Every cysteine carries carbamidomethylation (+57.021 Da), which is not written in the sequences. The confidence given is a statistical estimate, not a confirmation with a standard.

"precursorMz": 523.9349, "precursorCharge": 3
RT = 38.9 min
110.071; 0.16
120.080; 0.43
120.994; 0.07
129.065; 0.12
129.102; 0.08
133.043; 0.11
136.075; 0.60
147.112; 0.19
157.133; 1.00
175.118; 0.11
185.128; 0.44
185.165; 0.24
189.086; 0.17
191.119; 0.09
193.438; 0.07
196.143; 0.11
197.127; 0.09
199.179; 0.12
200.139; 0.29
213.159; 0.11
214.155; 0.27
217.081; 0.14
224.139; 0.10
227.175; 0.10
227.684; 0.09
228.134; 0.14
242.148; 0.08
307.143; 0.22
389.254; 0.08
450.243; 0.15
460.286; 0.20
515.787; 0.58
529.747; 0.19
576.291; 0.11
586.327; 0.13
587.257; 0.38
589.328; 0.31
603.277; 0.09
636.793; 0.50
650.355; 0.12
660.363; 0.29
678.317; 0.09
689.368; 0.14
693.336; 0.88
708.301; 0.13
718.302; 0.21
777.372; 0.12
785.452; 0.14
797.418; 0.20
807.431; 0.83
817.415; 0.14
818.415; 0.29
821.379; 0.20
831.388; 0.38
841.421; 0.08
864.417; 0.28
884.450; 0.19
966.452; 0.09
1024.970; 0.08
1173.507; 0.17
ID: AIIVDGHSVEELCK
ID confidence: 99%
Calculated mass: 1568.7868 Da
Precursor mass error: -2.5 ppm
Matched intensity: 36%
Cleavages seen: 9 of 13
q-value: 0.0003
Protein: Transketolase (TKT, P29401)
Protein's organism: Homo sapiens
Peak assignments:
110.071; 0.16 imm(H)
120.080; 0.43 none
120.994; 0.07 none
129.065; 0.12 none
129.102; 0.08 y1-H2O
133.043; 0.11 imm(C(cam))
136.075; 0.60 none
147.112; 0.19 y1
157.133; 1.00 a2
175.118; 0.11 none
185.128; 0.44 b2
185.165; 0.24 none
189.086; 0.17 none
191.119; 0.09 none
193.438; 0.07 none
196.143; 0.11 none
197.127; 0.09 none
199.179; 0.12 none
200.139; 0.29 none
213.159; 0.11 none
214.155; 0.27 none
217.081; 0.14 none
224.139; 0.10 none
227.175; 0.10 none
227.684; 0.09 none
228.134; 0.14 none
242.148; 0.08 none
307.143; 0.22 y2
389.254; 0.08 none
450.243; 0.15 none
460.286; 0.20 none
515.787; 0.58 none
529.747; 0.19 y9++
576.291; 0.11 none
586.327; 0.13 none
587.257; 0.38 y10++
589.328; 0.31 none
603.277; 0.09 none
636.793; 0.50 y11++
650.355; 0.12 none
660.363; 0.29 none
678.317; 0.09 y5
689.368; 0.14 none
693.336; 0.88 y12++
708.301; 0.13 none
718.302; 0.21 none
777.372; 0.12 y6
785.452; 0.14 none
797.418; 0.20 none
807.431; 0.83 none
817.415; 0.14 none
818.415; 0.29 none
821.379; 0.20 none
831.388; 0.38 none
841.421; 0.08 none
864.417; 0.28 y7
884.450; 0.19 none
966.452; 0.09 none
1024.970; 0.08 none
1173.507; 0.17 y10

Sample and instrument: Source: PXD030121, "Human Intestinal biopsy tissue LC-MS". Organism of origin: Homo sapiens. Experimental condition: material: colon biopsy tissue; clinical group: severe ulcerative colitis; treatment: none (no infliximab history). Proteolysis: trypsin. The measurements used Orbitrap Exploris 480 as the mass spectrometer and HCD for fragmentation.